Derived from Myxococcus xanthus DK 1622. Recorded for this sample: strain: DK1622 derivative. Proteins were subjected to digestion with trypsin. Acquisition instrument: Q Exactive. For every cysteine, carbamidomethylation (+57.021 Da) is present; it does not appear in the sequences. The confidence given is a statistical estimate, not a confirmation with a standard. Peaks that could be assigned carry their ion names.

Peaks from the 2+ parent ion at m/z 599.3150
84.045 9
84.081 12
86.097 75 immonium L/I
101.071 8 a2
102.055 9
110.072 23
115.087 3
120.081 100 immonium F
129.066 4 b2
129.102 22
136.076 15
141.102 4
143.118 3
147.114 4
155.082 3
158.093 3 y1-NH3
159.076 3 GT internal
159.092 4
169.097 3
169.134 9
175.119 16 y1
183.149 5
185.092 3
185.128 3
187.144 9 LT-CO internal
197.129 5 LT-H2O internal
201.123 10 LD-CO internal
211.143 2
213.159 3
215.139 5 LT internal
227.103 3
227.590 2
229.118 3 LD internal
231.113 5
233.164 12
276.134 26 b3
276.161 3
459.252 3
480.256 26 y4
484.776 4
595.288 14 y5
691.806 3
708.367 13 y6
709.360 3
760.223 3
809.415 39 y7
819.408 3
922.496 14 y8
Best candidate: GAFLTLDFGTR
Confidence: 0.99
Mods: none | Chemical formula: C55H84N14O16 | Precursor error: -2.9 ppm | Explained intensity: 67% | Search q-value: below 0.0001 | Protein match: DUF4178 domain-containing protein (MXAN_1181, Q1DD33) | Protein positions: 172-182 | Species: Myxococcus xanthus | Measured neutral mass: 1196.615 Da | Order not fixed by the main ion series: G1-A2, F8-T10